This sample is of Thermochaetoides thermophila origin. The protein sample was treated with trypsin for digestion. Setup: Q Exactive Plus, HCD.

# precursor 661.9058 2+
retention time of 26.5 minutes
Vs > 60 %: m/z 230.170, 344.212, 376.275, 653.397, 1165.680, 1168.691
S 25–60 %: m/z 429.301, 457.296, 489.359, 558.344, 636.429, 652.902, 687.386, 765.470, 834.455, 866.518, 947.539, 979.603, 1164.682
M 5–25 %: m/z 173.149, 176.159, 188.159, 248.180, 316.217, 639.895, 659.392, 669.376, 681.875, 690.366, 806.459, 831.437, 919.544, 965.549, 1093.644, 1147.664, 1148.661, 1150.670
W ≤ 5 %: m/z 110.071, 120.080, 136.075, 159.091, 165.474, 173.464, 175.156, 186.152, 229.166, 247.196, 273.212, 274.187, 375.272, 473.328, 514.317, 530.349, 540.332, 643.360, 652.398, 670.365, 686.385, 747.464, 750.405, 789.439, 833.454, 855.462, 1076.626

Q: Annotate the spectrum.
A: 230.170 (whole tag); 376.275 (y1); 344.212 (b1); 653.397 (prec-NH3 2+); 687.386 (b4); 866.518 (y5); 834.455 (b5); 636.429 (y3); 457.296 (b2); 947.539 (b6); 765.470 (y4); 652.902 (prec-H2O 2+); 489.359 (y2); 558.344 (b3); 979.603 (y6); 429.301 (a2); 316.217 (a1); 659.392 (a4); 806.459 (a5); 669.376 (b4-H2O); 919.544 (a6); 120.080 (Imm-F); 747.464 (y4-H2O); 530.349 (a3); 540.332 (b3-H2O); 670.365 (b4-NH3)

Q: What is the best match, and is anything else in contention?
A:
* [TMT6plex]-NLTEFIK[TMT6plex]: 99%

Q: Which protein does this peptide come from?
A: Peptide hydrolase (CTHT_0036100, G0S799, Chaetomium thermophilum), residues 304 to 310.